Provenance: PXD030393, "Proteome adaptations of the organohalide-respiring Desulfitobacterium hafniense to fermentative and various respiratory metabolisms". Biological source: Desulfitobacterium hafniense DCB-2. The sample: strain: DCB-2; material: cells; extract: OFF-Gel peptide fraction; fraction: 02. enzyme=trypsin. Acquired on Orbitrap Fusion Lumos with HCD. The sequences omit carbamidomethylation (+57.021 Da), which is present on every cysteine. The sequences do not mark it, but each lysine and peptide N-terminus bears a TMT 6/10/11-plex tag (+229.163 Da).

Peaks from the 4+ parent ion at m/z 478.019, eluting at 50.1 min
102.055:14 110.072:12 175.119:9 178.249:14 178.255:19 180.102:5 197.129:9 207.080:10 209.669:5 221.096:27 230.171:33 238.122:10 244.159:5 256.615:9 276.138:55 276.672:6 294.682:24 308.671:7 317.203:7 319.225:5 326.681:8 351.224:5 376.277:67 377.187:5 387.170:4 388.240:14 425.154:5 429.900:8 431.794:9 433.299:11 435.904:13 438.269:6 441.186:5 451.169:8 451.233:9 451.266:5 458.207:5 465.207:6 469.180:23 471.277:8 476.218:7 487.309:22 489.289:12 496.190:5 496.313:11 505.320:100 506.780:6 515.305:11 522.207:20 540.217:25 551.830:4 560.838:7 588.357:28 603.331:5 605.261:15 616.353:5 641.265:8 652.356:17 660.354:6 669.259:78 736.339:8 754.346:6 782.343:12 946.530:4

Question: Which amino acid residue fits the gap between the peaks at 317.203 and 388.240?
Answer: Between the peaks lies a gap of 71.037, matching alanine (A), for which the residue mass is 71.037.

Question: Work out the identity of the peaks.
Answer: 376.28 y1 +K, 431.79 y3++ +EK, 496.31 y4++ +E, 560.84 y5++ +E, 317.20 b1 +S, 388.24 b2 +A, 489.29 b3 +T, 603.33 b4 +N, 660.35 b5 +G, 487.31 y4-H2O++, 551.83 y5-H2O++, 616.35 y6-H2O++, 471.28 b3-H2O, 102.06 imm. E, 230.17 whole tag

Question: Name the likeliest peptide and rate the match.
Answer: SATNGEEEEKK
Confidence: strong, 90%
Alternative assignments: SATNGEEEKEK (very weak, 10%)
The order of two neighbouring residues is in doubt.

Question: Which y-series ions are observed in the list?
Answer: y1, y3, y4 and y5.